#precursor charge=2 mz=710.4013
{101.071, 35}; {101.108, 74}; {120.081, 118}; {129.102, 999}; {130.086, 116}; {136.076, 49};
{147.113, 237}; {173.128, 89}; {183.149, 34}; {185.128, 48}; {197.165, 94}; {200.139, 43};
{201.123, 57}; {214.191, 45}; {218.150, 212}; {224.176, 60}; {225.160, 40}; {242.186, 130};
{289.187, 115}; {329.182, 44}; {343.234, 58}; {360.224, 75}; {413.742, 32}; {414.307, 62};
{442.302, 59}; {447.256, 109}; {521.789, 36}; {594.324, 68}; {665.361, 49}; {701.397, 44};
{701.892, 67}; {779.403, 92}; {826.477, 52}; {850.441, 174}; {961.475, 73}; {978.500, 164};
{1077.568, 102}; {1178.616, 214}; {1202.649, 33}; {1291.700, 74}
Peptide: KLTVQANAFSAAAK
Probability: 0.99
Mods: none
Mass error: -0.1 ppm
Bond coverage: 13 of 13
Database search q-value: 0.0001
Source protein: Large ribosomal subunit protein uL15 (rplO, C7GCY5)
Species: Roseburia intestinalis
Precursor neutral mass: 1418.788 Da
Marked peaks: {"y(1)": 147.113, "y(2)": 218.150, "y(3)": 289.187, "y(4)": 360.224, "y(5)": 447.256, "y(6)": 594.324, "y(7)": 665.361, "y(8)": 779.403, "y(9)": 850.441, "y(10)": 978.500, "y(11)": 1077.568, "y(12)": 1178.616, "y(13)": 1291.700, "b(2)": 242.186, "b(3)": 343.234, "b(4)": 442.302, "b(8)": 826.477, "b(8)^2": 413.742, "b(12)": 1202.649, "y(1)-H2O": 129.102, "y(1)-NH3": 130.086, "y(2)-H2O": 200.139, "y(2)-NH3": 201.123, "y(10)-NH3": 961.475, "b(2)-H2O": 224.176, "b(2)-NH3": 225.160, "b(10)-H2O^2": 521.789, "a(1)": 101.108, "a(2)": 214.191, "a(4)": 414.307, "prec-H2O^2": 701.397, "prec-NH3^2": 701.892, "int. TVQ": 329.182, "Q immonium": 101.071, "F immonium": 120.081}

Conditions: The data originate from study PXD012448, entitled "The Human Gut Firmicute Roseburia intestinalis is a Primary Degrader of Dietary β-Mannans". Material from Roseburia intestinalis L1-82 was analysed. Sample conditions: strain: L1-82; genome: PRJNA30005; medium: YCFA with 0.5% glucose; time: mid-exponential phase. Proteolysis was carried out with trypsin. The measurements used Q Exactive as the mass spectrometer and HCD for fragmentation.